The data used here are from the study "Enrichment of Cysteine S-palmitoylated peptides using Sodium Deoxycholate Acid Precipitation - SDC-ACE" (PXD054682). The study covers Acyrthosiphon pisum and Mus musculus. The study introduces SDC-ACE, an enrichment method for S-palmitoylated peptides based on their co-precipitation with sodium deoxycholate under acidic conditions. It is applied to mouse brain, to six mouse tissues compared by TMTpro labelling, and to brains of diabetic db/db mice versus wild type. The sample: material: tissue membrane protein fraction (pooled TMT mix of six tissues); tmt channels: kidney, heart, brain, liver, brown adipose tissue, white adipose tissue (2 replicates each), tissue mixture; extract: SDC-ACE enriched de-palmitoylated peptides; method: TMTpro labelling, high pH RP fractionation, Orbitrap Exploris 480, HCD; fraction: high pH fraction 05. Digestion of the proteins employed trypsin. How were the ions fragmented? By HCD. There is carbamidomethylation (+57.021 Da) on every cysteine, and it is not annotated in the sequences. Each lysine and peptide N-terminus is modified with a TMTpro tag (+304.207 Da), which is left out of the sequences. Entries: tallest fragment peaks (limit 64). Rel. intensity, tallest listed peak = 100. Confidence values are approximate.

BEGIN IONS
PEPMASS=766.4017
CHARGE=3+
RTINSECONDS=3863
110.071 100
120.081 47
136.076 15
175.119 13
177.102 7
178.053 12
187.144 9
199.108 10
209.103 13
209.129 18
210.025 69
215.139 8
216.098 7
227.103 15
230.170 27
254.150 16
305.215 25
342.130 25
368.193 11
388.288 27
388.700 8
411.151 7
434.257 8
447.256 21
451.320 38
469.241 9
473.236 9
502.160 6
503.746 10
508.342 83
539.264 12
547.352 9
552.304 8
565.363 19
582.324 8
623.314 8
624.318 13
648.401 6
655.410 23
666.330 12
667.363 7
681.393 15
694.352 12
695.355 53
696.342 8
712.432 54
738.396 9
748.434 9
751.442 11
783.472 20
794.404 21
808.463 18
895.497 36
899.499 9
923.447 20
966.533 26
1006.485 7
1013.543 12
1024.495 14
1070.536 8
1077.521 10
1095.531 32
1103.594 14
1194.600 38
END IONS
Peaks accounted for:
imm. H 110.07
int. ASG 216.10
whole tag 305.22
b(1) 434.26
y(1) 451.32
y(2)-H2O 547.35
y(7)²⁺ 552.30
y(2) 565.36
b(9)²⁺ 666.33
y(3) 751.44
b(4) 794.40
y(4) 808.46
y(5) 895.50
b(5) 923.45
y(6) 966.53
b(6)-H2O 1006.49
b(6) 1024.50
b(7)-H2O 1077.52
b(7) 1095.53
y(7) 1103.59
b(8) 1194.60
Sequence: ECTVETAVHASGWNK (confidence 99%)
Modified residues: only the fixed ones
Precursor mass error: +2.9 ppm
Intensity explained: 38%
Cleavages seen: 12 of 14
Protein: Bcl-2-like protein 13 (Bcl2l13, P59017)
Organism: Mus musculus